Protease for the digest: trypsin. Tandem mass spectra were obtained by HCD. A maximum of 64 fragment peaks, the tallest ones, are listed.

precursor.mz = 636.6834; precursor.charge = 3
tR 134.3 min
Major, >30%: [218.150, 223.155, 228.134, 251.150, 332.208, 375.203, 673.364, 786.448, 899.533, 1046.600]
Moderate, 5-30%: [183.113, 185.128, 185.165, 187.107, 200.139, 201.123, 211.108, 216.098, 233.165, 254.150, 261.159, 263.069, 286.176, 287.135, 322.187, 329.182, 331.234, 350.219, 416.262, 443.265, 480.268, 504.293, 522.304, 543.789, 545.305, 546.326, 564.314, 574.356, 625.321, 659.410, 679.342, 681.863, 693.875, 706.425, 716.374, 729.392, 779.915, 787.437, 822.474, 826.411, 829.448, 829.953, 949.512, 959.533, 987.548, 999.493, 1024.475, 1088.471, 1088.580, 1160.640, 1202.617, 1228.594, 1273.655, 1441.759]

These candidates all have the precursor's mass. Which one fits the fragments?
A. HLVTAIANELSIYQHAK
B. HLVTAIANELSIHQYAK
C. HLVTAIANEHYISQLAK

The answer is C. How many b and y ions match? 15 for A, 15 for B and 22 for C.

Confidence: secure
Peaks accounted for:
  185.128 int AI
  200.139 y2-18
  201.123 y2-17
  216.098 int SQ
  218.150 y2
  223.155 a2
  251.150 b2
  286.176 int TAI
  329.182 int ISQ
  331.234 y3
  332.208 b3-18
  350.219 b3
  480.268 y8^2+
  504.293 b5-18
  522.304 b5
  543.789 b10^2+
  546.326 y5
  625.321 b11^2+
  659.410 y6
  681.863 b12^2+
  693.875 y12^2+
  706.425 b7
  716.374 b13-18^2+
  729.392 y13^2+
  779.915 y14^2+
  822.474 y7
  829.448 y15^2+
  829.953 y15^2+ 13C
  949.512 b9
  959.533 y8
  1088.580 y9
  1202.617 y10
  1273.655 y11
Likely interfering peptide: LNFLLQEQLR (2+), giving b2 228.134, b3 375.203, y3 416.262, y4 545.305, y5 673.364, y6 786.448, y7 899.533, y8 1046.600, y9 1160.640